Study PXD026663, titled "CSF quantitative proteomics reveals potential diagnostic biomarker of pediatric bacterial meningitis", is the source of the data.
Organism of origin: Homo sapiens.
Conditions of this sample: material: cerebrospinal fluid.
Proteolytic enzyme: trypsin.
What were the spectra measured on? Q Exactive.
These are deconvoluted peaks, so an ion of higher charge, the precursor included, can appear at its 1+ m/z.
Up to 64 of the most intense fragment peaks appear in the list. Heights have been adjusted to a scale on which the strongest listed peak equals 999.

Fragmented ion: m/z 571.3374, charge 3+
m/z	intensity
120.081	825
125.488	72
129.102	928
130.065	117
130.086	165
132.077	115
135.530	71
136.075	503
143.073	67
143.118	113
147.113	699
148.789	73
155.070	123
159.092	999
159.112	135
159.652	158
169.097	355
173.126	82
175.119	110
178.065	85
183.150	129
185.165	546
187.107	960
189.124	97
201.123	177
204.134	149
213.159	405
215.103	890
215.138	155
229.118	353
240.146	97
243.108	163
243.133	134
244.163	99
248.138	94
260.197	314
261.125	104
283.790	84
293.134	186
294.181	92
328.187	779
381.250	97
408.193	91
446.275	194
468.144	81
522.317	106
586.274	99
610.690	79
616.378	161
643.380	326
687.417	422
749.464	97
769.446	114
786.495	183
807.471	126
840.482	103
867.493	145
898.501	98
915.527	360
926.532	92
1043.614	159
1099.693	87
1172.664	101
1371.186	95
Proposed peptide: VDLVLEKEVAGLWIK (prob. 99%)
Mods: none; Calculated mass: 1710.9920 Da; Precursor mass error: -1.0 ppm; Intensity explained: 64%; Cleavages seen: 12 of 14; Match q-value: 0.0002; From protein: Ganglioside GM2 activator (GM2A, P17900); Organism: Homo sapiens; Observed mass: 1710.990 Da; Stretches of unproven order: V1-D2, G11-L12
Ions assigned: 159.09 (imm W), 187.11 (a2), 129.10 (y1-H2O), 215.10 (b2), 328.19 (b3), 147.11 (y1), 185.17 (int(LV-CO)), 687.42 (y6), 213.16 (int(LV)), 915.53 (y8), 229.12 (int(DL)), 643.38 (y11(2+)), 260.20 (y2), 446.28 (y3), 786.50 (y7), 201.12 (int(DL-CO)), 130.09 (y1-NH3), 616.38 (y5), 1043.61 (y9), 215.14 (int(LE-CO)), 243.13 (int(LE)), 522.32 (y9(2+)), 1172.66 (y10), 898.50 (y8-NH3), 749.46 (y13(2+)), 926.53 (b8)